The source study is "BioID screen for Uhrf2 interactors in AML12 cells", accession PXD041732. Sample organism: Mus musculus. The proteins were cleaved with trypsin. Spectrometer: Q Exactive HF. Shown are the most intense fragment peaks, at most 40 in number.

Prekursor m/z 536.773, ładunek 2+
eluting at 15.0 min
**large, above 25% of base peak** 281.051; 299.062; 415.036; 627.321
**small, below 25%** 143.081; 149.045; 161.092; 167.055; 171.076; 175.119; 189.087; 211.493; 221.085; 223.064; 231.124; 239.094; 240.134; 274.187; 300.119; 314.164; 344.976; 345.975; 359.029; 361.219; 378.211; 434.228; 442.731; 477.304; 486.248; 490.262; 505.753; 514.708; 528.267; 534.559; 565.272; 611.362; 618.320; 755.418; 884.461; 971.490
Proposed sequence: TSEKHESVR (99%)
Molecular formula: C43H73N15O17
Calculated monoisotopic mass: 1071.5309 Da
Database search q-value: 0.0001
Protein's organism: Mus musculus
Precursor neutral mass: 1071.531 Da
Order not fixed by the main ion series: none
Peak identities: 175.119 (y1 +R), 274.187 (y2 +V), 361.219 (y3 +S), 490.262 (y4 +E), 627.321 (y5 +H), 314.164 (y5(2+)), 755.418 (y6 +K), 378.211 (y6(2+)), 884.461 (y7 +E), 442.731 (y7(2+)), 971.490 (y8 +S), 486.248 (y8(2+)), 189.087 (b2 +TS), 171.076 (b2-H2O), 300.119 (b3-H2O), 565.272 (b5-H2O), 161.092 (a2)